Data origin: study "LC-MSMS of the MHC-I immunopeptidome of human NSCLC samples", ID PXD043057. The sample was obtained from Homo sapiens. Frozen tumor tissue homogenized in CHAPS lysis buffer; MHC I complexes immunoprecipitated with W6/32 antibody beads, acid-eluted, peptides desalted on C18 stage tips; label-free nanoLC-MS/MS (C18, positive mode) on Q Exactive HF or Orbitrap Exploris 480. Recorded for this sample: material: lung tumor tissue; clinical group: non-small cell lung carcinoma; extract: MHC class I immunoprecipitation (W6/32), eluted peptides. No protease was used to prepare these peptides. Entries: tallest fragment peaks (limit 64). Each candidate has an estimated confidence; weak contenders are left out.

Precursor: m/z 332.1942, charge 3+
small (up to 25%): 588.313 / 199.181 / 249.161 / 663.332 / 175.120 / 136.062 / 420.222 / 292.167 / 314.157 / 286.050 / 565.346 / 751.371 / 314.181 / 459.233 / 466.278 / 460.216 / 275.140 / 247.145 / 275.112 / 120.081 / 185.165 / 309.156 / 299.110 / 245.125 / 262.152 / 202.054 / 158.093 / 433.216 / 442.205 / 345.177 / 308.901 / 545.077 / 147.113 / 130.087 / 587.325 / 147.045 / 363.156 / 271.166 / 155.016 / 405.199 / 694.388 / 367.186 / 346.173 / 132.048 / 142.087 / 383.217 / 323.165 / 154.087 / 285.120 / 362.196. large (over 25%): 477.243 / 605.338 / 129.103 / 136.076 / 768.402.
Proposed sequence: IIYKGGTSR (very strong)
PTMs: none
Molecular formula: C44H75N13O13
Theoretical neutral mass: 993.5607 Da
Explained intensity: 66%
Bonds covered: 6 of 8
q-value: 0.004
Protein: Gelsolin (GSN, P06396)
Precursor neutral mass: 993.561 Da
Order taken from the database: G6-T7
Explained peaks: 175.120 -> y1 +R, 262.152 -> y2 +S, 420.222 -> y4 +GT, 477.243 -> y5 +G, 605.338 -> y6 +K, 768.402 -> y7 +Y, 158.093 -> y1-NH3, 245.125 -> y2-NH3, 346.173 -> y3-NH3, 459.233 -> y5-H2O, 460.216 -> y5-NH3, 587.325 -> y6-H2O, 588.313 -> y6-NH3, 751.371 -> y7-NH3, 199.181 -> a2, 292.167 -> internal-YK, 136.076 -> immonium Y